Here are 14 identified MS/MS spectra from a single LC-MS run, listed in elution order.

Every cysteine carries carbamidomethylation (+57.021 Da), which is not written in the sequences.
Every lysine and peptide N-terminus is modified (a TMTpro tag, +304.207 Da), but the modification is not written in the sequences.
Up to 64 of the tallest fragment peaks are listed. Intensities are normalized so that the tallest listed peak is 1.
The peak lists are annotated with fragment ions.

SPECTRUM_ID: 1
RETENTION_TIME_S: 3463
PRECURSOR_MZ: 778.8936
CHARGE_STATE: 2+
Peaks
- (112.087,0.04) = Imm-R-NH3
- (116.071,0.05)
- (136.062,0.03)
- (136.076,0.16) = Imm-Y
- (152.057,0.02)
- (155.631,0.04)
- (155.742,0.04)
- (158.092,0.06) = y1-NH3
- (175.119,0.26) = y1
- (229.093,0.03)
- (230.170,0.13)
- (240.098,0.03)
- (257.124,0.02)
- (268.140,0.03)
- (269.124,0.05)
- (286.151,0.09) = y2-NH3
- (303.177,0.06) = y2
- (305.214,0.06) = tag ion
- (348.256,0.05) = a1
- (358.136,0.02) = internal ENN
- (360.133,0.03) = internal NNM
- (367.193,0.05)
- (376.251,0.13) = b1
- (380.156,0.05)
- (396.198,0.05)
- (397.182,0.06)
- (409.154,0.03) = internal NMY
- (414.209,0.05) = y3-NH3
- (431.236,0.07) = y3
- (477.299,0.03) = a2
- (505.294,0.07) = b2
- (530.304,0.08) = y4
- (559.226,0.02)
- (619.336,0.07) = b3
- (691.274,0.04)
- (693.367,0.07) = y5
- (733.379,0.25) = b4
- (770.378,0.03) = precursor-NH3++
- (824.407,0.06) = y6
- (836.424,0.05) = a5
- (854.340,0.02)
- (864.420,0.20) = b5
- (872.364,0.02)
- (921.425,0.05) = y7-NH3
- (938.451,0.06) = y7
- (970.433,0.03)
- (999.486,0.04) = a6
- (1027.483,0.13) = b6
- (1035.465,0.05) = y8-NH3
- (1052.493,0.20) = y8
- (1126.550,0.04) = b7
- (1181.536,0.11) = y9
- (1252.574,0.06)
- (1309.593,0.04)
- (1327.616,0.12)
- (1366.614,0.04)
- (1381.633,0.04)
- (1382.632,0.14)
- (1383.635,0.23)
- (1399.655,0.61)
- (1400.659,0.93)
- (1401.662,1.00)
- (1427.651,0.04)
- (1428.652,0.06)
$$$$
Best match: AENNMYVQQR (prob. 99%)

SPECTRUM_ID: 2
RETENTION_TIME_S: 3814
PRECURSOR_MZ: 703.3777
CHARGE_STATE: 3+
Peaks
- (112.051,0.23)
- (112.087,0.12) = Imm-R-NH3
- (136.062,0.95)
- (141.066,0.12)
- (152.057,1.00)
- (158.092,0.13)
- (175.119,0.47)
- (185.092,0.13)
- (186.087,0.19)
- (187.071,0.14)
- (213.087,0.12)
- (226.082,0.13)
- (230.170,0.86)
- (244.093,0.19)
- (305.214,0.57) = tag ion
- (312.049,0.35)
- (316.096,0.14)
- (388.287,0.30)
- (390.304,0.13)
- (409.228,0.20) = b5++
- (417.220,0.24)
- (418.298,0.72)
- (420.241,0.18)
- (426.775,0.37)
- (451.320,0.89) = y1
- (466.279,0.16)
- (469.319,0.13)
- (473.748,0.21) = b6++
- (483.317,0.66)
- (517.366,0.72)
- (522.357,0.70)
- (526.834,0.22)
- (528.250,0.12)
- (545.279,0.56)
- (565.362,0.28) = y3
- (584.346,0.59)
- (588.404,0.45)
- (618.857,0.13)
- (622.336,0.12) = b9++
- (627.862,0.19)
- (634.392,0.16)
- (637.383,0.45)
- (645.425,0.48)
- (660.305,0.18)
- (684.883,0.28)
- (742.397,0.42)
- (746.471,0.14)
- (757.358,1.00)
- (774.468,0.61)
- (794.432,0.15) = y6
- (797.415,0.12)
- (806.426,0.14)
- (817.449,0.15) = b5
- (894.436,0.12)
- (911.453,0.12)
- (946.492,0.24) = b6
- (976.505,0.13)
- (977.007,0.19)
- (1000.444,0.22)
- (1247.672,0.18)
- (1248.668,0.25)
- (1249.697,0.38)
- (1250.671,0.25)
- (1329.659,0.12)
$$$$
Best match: GRSPDELPSAGGDGGK (prob. 90%)
Further peaks fit a co-eluting peptide: LVAGEM[+15.9949]GQNEPDQGGQR/3 at m/z 702.68, with y1 175.119, y4 417.220, b2 517.366, y5 545.279, b3 588.404, b4 645.425, y6 660.305, y7 757.358, b5 774.468, y9 1000.444

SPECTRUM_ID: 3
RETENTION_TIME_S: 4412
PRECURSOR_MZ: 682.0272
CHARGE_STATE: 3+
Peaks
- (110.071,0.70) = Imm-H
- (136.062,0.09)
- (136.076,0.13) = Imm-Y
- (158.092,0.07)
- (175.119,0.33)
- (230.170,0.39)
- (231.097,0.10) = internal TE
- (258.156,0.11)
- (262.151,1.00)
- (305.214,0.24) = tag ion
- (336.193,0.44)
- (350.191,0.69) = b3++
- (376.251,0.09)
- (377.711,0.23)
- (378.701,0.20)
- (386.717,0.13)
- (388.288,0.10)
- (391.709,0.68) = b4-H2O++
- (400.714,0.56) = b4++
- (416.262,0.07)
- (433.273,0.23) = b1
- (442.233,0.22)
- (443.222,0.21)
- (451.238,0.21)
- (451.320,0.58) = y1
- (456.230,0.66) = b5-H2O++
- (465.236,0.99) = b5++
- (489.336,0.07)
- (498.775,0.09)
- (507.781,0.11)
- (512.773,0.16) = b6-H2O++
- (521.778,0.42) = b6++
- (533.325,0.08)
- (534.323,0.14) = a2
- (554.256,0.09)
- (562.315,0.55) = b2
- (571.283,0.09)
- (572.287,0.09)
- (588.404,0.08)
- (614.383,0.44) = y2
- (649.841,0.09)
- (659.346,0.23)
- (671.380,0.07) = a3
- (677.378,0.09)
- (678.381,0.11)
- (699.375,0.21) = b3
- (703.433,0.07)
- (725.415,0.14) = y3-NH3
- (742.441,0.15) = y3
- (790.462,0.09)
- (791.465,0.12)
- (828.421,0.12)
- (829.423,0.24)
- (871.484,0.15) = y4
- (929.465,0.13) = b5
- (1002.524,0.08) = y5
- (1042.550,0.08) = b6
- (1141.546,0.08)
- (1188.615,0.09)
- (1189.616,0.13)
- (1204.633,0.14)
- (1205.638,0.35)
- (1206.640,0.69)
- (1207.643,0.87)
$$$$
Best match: QEHTELMEQYK (prob. 99%)
Further peaks fit a co-eluting peptide: LDGSLPPDSR/2 at m/z 680.87, with y1 175.119, y2 262.151, b2 533.325, y5 571.283, b4 677.378, b5 790.462, y8 828.421

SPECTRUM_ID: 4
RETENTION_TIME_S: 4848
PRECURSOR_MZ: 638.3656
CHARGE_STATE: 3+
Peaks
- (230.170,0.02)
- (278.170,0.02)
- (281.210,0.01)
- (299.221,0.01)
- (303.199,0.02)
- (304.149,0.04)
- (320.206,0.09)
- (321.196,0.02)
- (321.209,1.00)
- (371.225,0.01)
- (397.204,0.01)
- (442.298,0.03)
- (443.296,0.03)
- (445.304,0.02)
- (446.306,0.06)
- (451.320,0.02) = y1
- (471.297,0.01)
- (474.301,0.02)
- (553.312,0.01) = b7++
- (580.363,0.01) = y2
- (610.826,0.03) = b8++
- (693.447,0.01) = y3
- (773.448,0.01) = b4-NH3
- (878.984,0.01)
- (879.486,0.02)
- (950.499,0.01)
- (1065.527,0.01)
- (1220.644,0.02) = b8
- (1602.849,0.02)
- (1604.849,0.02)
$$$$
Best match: SRLEVTDDLEK (prob. 90%)

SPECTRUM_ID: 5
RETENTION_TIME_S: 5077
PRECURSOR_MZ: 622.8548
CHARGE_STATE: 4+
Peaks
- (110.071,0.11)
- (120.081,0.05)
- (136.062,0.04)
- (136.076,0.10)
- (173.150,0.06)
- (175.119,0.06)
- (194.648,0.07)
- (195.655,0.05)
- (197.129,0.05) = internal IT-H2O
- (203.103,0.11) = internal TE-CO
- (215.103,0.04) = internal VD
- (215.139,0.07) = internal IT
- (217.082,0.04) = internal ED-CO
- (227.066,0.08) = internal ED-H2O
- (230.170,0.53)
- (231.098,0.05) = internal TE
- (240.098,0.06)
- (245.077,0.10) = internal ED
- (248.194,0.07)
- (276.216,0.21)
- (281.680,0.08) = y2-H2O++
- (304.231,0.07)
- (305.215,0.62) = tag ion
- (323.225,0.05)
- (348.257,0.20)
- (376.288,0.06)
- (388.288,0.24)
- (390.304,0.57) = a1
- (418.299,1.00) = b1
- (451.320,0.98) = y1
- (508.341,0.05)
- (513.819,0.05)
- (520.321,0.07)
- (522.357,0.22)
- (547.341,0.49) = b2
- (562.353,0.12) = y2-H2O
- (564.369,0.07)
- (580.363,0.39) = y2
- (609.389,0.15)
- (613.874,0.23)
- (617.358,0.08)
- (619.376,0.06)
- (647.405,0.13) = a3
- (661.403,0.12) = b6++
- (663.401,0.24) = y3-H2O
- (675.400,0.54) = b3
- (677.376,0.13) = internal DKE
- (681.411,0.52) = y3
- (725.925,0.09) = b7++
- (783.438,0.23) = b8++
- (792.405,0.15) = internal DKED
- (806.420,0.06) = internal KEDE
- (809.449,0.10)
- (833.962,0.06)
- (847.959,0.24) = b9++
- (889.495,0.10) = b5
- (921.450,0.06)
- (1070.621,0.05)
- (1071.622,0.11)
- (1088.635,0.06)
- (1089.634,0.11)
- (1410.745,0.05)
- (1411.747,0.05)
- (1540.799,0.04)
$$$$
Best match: IEQVDKEDEITEK (prob. 99%)

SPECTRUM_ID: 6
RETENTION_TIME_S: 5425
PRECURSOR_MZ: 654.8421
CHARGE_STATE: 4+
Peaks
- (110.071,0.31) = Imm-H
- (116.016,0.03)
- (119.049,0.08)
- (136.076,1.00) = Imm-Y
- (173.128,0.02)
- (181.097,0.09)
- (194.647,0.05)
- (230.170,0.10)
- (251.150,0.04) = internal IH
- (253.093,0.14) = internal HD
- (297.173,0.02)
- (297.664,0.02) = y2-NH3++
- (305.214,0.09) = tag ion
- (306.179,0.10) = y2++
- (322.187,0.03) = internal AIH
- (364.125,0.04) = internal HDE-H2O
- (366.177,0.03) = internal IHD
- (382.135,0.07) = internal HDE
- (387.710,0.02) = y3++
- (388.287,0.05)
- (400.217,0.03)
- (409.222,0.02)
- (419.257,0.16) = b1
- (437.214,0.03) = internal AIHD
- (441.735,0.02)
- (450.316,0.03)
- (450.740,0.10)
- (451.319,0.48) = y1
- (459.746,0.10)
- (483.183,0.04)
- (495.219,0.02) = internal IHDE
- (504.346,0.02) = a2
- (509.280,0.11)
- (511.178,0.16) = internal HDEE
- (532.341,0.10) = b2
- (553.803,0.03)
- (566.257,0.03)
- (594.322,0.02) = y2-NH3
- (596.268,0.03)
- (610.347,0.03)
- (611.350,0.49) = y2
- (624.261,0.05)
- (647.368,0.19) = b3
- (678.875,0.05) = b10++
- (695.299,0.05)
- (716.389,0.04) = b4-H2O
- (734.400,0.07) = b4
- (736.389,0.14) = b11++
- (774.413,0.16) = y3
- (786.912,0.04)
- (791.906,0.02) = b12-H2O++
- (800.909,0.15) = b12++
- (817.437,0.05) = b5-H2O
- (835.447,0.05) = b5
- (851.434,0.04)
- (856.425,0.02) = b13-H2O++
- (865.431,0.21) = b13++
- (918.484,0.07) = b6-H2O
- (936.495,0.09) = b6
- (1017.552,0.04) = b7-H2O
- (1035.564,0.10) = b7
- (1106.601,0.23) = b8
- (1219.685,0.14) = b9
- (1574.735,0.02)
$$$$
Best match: NLDSTTVAIHDEEIYCK (prob. 99%)

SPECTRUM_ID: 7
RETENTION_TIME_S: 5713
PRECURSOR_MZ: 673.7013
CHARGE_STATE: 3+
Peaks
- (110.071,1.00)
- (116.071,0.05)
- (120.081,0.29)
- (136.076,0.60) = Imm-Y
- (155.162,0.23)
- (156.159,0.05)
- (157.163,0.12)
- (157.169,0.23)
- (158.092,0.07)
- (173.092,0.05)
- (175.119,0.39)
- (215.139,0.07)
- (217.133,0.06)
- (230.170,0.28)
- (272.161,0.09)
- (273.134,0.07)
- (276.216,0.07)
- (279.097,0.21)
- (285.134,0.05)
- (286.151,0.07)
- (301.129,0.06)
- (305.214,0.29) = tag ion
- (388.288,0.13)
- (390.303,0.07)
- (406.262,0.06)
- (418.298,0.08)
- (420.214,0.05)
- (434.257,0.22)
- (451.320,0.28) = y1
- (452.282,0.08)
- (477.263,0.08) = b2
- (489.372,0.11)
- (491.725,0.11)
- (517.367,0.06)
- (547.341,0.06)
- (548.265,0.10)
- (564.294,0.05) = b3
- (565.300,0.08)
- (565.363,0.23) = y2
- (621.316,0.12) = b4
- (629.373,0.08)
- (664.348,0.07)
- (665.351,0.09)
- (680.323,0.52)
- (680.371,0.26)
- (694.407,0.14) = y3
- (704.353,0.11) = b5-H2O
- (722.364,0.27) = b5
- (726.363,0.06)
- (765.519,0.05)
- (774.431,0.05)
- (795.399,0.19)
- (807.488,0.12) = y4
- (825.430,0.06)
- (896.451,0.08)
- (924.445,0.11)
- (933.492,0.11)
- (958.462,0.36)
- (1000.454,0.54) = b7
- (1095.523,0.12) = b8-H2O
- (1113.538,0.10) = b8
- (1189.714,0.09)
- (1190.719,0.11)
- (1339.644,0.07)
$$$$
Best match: GDSGTYDLVLENK (prob. 99%)
Further peaks fit a co-eluting peptide: EMDPFHYDYQTLR/3 at m/z 673.66, with y1 175.119, b2 565.300, b3 680.323, y5 680.371, y6 795.399, b5 924.445, y7 958.462, y10 1339.644

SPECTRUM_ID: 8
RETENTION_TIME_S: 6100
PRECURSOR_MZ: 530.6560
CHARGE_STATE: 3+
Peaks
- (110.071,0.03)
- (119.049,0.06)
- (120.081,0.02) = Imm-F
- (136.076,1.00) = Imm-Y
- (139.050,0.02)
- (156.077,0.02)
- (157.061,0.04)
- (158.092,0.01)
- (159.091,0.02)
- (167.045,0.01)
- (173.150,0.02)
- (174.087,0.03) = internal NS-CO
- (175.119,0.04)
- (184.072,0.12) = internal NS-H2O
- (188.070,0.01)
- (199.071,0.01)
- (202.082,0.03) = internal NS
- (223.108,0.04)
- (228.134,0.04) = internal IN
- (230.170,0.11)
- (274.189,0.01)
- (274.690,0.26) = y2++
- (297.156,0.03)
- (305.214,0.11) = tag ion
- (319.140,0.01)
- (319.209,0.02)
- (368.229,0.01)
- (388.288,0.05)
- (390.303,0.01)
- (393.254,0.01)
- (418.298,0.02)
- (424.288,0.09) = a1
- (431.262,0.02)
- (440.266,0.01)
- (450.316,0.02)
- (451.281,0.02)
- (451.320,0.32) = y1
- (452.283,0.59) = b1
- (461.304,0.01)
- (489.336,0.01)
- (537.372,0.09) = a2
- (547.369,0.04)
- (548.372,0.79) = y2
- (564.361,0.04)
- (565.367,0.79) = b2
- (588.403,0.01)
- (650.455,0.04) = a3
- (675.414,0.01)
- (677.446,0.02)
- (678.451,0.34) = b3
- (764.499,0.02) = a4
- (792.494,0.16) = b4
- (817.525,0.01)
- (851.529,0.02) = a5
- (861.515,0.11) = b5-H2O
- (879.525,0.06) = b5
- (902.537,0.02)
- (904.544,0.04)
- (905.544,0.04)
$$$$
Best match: FIINSYPK (prob. 99%)

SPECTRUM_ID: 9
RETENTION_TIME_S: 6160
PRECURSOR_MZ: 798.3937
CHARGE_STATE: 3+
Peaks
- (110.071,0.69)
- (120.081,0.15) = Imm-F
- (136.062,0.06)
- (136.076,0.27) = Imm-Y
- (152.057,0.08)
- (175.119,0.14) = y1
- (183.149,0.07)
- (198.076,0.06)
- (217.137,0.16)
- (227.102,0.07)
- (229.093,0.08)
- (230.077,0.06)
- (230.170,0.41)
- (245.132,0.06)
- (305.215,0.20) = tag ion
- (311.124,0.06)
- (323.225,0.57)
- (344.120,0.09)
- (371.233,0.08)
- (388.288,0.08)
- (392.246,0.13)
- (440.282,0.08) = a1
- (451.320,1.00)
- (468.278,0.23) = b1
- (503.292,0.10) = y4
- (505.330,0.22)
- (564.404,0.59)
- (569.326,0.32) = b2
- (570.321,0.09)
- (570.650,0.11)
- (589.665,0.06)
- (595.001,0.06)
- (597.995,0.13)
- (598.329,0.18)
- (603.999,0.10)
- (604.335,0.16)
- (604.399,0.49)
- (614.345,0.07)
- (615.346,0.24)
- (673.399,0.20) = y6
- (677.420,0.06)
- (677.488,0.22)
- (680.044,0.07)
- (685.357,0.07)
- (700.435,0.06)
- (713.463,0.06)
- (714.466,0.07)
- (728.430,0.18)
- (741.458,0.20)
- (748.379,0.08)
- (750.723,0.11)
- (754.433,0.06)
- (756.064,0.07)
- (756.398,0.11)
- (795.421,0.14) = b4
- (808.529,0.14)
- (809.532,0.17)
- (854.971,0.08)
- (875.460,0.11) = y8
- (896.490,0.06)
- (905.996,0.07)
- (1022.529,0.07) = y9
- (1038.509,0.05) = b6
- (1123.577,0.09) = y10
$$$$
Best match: YTPEQDTMTFSDGLTLNR (prob. 99%)

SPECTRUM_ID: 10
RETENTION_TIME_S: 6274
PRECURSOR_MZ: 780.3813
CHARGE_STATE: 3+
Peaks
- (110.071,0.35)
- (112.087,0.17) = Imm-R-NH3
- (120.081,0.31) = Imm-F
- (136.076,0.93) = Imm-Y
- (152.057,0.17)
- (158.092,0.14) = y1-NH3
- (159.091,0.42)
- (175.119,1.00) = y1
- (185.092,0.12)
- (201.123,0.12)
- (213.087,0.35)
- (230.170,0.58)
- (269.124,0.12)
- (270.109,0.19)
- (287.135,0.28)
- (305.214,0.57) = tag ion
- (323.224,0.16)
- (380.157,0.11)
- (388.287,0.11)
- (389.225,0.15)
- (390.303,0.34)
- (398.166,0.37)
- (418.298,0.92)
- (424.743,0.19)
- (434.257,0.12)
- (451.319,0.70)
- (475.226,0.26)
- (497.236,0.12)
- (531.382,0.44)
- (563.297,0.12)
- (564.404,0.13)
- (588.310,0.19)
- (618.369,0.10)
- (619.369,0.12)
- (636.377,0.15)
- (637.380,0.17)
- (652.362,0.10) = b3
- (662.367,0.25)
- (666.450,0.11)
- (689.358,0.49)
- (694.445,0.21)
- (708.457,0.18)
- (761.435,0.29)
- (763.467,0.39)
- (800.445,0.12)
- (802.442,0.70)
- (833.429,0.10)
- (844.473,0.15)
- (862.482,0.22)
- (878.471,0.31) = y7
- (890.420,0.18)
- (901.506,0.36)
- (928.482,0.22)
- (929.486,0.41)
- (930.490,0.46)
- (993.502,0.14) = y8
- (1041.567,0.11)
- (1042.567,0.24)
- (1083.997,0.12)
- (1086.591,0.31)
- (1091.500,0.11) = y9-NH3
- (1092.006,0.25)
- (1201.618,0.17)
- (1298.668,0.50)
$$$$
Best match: FEAMERYDDAIQLYDR (prob. 90%)

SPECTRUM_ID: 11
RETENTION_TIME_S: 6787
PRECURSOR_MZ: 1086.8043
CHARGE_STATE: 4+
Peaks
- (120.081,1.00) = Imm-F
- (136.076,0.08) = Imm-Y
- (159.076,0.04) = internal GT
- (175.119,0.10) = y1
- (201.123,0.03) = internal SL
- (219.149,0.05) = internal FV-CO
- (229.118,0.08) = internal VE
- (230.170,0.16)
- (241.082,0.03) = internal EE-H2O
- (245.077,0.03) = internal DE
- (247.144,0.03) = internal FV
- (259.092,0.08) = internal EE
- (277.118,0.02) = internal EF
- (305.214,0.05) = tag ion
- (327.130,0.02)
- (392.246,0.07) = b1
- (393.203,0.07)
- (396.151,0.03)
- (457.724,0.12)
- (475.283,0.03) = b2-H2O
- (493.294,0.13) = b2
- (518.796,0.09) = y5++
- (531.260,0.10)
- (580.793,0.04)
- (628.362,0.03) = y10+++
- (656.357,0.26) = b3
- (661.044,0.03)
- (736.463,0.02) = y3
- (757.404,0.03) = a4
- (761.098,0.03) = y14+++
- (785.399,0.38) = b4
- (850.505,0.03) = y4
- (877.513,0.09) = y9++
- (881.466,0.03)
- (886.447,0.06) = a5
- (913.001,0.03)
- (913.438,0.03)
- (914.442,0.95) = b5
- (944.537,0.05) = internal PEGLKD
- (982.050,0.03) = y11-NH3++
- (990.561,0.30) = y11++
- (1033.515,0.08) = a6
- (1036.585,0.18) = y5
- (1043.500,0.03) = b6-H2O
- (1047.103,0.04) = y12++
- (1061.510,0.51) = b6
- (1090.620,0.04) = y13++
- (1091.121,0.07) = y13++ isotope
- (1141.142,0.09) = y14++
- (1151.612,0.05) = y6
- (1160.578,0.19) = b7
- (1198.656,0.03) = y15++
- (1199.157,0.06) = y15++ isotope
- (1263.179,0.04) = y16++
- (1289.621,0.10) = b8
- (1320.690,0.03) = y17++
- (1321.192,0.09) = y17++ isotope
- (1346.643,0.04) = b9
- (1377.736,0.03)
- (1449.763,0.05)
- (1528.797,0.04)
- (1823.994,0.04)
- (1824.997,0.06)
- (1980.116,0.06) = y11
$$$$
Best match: STYEEFVEGTGSLDEDTSLPEGLKDWNKER (prob. 99%)

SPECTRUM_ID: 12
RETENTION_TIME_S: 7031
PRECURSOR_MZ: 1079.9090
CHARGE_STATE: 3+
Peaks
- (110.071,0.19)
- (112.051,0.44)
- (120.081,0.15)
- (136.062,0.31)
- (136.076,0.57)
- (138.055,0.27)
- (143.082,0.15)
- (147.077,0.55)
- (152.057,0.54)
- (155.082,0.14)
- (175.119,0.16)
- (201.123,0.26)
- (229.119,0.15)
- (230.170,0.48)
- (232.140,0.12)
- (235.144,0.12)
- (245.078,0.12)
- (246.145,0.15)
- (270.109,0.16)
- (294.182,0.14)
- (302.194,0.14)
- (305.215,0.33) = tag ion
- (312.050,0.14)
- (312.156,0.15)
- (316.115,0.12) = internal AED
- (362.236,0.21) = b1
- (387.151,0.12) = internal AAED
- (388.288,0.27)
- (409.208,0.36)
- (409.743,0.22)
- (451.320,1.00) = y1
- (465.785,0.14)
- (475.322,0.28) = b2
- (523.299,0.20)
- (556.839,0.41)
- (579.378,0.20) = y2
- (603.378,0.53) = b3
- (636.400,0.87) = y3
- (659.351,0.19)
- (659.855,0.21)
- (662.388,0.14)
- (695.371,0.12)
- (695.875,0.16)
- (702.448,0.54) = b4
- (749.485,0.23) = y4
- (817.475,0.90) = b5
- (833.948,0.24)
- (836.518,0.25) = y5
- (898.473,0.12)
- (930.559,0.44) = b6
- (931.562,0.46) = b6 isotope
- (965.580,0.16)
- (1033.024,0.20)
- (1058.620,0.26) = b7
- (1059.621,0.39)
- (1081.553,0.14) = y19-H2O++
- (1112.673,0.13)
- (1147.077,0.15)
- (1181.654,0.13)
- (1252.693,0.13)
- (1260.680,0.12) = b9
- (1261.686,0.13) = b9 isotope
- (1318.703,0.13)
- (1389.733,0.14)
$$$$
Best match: GLQVDLQSDGAAAEDIVASEQSLGQK (prob. 99%)

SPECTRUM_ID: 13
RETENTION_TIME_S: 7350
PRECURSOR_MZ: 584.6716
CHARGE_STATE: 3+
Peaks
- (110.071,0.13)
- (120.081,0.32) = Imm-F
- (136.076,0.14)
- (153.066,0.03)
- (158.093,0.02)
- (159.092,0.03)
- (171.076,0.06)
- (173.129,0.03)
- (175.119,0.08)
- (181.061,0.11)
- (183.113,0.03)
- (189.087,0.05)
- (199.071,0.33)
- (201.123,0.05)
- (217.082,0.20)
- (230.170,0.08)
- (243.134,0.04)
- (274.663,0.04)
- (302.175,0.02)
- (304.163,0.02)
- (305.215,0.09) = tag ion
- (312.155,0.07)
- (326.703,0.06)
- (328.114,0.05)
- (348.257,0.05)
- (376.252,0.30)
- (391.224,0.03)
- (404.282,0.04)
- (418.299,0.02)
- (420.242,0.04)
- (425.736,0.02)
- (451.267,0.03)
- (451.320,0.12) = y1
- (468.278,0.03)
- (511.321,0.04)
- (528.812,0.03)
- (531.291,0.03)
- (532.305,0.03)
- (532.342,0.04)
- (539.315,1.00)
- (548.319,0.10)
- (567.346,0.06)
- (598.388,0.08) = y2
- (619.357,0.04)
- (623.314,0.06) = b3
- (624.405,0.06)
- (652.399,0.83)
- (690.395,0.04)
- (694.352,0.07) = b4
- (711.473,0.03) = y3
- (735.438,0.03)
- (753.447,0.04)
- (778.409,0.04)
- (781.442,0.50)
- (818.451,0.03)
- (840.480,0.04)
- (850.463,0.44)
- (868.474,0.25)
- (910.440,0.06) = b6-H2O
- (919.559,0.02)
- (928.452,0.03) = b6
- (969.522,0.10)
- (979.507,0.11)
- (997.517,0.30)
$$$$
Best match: GTCAFSILFK (prob. 90%)

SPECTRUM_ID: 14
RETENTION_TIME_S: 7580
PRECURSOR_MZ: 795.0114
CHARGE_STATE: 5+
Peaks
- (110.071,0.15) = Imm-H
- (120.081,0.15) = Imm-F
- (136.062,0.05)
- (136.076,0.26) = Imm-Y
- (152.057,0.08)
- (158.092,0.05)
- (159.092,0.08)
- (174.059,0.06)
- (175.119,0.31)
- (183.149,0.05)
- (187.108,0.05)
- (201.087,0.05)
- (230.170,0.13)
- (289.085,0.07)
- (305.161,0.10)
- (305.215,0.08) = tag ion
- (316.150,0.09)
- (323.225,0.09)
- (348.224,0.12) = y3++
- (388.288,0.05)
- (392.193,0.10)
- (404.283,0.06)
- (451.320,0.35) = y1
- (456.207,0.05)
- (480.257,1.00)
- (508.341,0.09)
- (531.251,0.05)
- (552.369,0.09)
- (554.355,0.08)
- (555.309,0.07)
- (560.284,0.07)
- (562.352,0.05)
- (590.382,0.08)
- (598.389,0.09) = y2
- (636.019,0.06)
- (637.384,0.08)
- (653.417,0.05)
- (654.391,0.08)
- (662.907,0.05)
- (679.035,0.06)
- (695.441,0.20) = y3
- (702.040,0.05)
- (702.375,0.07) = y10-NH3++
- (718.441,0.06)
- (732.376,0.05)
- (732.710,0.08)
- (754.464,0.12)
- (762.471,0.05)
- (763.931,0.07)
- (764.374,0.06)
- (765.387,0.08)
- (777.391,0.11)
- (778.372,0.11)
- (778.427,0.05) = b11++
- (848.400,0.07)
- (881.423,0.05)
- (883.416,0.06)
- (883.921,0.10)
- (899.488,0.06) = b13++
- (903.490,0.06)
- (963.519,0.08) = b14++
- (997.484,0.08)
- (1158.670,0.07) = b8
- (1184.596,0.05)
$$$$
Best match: IEVEQALAHPYLEQYYDPSDEPIAEAPFK (prob. 90%)

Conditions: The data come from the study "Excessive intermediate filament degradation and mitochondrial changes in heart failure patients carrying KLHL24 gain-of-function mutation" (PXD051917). Organism(s): Homo sapiens. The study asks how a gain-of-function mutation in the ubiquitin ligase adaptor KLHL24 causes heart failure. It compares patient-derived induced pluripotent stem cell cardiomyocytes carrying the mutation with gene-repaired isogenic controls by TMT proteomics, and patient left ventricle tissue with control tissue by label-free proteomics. Cleaved with trypsin. The measurements used Orbitrap Exploris 480 as the mass spectrometer and HCD for fragmentation.